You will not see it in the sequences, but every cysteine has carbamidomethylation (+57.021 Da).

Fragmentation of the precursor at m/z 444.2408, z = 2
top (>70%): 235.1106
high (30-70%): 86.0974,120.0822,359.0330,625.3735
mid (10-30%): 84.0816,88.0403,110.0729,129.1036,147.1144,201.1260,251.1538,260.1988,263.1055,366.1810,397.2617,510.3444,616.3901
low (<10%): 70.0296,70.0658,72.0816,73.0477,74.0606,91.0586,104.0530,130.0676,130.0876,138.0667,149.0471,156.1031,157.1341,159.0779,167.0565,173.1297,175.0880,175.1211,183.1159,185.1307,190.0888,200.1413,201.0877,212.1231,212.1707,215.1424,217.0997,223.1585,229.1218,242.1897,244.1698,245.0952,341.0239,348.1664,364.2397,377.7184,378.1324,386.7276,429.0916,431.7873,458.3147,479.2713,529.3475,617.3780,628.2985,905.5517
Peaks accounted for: 147.1144 is y1+ +K, 260.1988 is y2+ +L, 397.2617 is y3+ +H, 510.3444 is y4+ +L, 625.3735 is y5+ +D, 386.7276 is y6++ +F, 263.1055 is b2+ +DF, 378.1324 is b3+ +D, 129.1036 is y1-H2O+, 130.0876 is y1-NH3+, 242.1897 is y2-H2O+, 377.7184 is y6-H2O++, 245.0952 is b2-H2O+, 88.0403 is a1+, 235.1106 is a2+, 201.1260 is int(DL-CO), 223.1585 is int(LH-CO), 229.1218 is int(DL), 251.1538 is int(LH), 364.2397 is int(LHL), 366.1810 is int(DLH), 84.0816 is imm K-NH3, 86.0974 is imm L/I, 110.0729 is imm H, 120.0822 is imm F
Proposed peptide: DFDLHLK
Chance of being right: 99%
Mods: none
Elemental formula: C41H62N10O12
Calculated mass: 886.4549 Da
Precursor mass error: +13.7 ppm
Share of listed intensity explained: 72%
Bond coverage: 6 of 6
From protein: Neuroblast differentiation-associated protein AHNAK (AHNAK, Q09666)
Taxon: Homo sapiens
Precursor neutral mass: 886.467 Da

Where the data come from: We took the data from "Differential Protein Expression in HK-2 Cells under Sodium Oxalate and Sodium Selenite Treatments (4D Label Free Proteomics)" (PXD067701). Derived from Homo sapiens. Digestion of the proteins employed trypsin. The spectra come from Q Exactive, and fragmentation was by HCD.